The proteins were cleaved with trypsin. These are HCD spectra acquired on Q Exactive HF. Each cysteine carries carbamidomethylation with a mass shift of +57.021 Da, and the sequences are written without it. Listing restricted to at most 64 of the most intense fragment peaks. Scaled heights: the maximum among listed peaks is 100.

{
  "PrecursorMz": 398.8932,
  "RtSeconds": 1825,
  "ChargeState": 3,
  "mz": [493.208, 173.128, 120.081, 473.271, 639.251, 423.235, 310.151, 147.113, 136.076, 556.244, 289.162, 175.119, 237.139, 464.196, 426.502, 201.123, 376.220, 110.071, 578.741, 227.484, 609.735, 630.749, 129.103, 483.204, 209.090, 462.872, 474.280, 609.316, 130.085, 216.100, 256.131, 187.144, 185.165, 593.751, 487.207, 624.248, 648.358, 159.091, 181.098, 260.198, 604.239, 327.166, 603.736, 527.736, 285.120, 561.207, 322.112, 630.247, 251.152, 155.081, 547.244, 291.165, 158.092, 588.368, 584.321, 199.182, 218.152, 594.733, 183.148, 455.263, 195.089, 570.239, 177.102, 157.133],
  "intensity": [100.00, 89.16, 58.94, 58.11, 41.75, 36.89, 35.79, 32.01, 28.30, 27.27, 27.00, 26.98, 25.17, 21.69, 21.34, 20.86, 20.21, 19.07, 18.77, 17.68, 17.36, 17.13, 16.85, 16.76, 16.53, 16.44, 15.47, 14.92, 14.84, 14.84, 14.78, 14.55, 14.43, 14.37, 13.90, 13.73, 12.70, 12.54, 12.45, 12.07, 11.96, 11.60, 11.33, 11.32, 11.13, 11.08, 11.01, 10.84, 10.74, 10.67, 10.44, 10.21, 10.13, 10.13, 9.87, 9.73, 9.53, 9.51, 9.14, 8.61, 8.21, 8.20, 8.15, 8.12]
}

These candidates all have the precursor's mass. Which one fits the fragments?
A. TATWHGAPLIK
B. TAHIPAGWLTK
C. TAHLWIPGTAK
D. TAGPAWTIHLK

C, which is TAHLWIPGTAK.

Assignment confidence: 99%
Annotation: [(147.113, "y(1)"), (218.152, "y(2)"), (376.220, "y(4)"), (473.271, "y(5)"), (237.139, "y(5) 2+"), (310.151, "b(3)"), (423.235, "b(4)"), (609.316, "b(5)"), (129.103, "y(1)-H2O"), (130.085, "y(1)-NH3"), (201.123, "y(2)-NH3"), (455.263, "y(5)-H2O"), (155.081, "b(2)-H2O"), (256.131, "int PGT"), (327.166, "int PGTA"), (110.071, "H immonium"), (159.091, "W immonium")]